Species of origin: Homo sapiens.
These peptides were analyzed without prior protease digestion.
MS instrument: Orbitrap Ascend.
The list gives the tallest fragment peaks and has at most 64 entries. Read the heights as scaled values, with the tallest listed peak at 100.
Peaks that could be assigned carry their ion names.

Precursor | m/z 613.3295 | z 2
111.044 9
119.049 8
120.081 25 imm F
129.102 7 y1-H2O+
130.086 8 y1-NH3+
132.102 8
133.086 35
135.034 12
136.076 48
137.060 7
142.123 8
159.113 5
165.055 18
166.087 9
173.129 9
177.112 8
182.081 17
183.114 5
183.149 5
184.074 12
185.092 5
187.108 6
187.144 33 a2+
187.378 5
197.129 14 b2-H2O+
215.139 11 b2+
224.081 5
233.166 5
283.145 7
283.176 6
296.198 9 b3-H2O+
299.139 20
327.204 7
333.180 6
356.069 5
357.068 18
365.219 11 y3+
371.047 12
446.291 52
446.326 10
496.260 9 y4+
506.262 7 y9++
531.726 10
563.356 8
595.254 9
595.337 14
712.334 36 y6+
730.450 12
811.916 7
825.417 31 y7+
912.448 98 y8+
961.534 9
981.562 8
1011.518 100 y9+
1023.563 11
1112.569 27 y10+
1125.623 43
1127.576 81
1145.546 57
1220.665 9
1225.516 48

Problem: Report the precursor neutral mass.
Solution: First m/z − 1.00728, then × 2: 1224.644 Da.

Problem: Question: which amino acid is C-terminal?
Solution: Residue: lysine (K).

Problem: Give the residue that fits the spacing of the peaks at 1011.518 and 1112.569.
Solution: The two peaks differ by 101.051; this matches threonine (T), residue mass 101.048.

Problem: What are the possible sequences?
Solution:
#1 ITVSLSEMFAK [0.99]

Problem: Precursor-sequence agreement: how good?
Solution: Theory gives m/z 613.3285; the error is then +1.7 ppm.

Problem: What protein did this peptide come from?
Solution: Sulfate transporter (SLC26A2, P50443), residues 396 to 406.

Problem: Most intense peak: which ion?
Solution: m/z 1011.518 is assigned as y9+, that is, the last 9 residues (VSLSEMFAK), charge 1+.